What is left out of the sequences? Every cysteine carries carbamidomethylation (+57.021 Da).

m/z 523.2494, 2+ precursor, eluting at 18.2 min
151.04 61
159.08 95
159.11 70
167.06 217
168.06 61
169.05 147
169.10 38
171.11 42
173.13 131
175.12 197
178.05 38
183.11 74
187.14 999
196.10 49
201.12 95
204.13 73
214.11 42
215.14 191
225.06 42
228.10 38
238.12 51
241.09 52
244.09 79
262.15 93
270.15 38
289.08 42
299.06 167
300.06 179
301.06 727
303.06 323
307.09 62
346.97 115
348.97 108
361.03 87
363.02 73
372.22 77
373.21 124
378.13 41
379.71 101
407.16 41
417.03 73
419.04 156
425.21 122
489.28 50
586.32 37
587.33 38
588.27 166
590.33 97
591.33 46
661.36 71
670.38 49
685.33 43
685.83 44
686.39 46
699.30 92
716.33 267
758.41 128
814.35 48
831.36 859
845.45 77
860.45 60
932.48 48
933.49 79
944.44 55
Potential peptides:
#1 TLDQYYSR, probability 0.99
Formula: C46H68N12O16
Calculated monoisotopic mass: 1044.4876 Da
Explained intensity: 38%
Annotation: 175.12: y1 +R, 262.15: y2 +S, 425.21: y3 +Y, 588.27: y4 +Y, 716.33: y5 +Q, 831.36: y6 +D, 944.44: y7 +L, 215.14: b2 +TL, 699.30: y5-17, 187.14: a2, 407.16: int. DQY

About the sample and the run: The sample was sourced from Nicotiana benthamiana. Agroinfiltrated leaves; biotin-labelled proteins enriched on streptavidin beads, or GFP-fusions immunoprecipitated with anti-GFP nanobody beads; on-bead or S-trap trypsin digestion; C18 nanoLC, Q Exactive Plus positive mode, top-10 DDA. Proteolysis was carried out with trypsin. The fragmentation method was HCD.